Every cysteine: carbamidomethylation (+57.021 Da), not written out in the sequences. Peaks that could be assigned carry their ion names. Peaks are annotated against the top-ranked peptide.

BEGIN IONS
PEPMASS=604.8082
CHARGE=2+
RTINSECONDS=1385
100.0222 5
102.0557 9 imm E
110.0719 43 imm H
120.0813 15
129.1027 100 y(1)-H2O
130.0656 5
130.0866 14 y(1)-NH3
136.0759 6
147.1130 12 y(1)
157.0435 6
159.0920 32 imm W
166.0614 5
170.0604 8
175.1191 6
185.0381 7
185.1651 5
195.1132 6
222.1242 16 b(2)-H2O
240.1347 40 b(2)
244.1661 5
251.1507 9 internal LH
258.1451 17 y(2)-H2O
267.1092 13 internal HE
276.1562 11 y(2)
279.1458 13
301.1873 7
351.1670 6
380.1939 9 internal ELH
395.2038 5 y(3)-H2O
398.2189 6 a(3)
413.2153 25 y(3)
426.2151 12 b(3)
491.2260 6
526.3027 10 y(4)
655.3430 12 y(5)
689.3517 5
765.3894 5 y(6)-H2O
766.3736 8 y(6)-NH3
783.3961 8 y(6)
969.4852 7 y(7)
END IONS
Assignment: [-17.0265]-QKWQELHEK
Confidence: firm, 99%
PTMs: cyclisation to pyroglutamate on the N-terminus | Formula: C55H81N15O16 | Calculated monoisotopic mass: 1207.5986 Da | Intensity explained: 79% | Bond coverage: 7 of 8 | Source protein: Apolipoprotein A-I (APOA1, A0A9L0RR06) | Location: 140-148 | Measured neutral mass: 1207.602 Da | Order not shown by the fragments: Q1-K2

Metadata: The material is from Equus caballus. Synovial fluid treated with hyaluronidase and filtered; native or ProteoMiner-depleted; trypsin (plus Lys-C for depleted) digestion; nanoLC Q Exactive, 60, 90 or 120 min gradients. Conditions of this sample: material: synovial fluid; extract: native (no depletion). Proteins were cut into peptides with trypsin. Recorded on Q Exactive.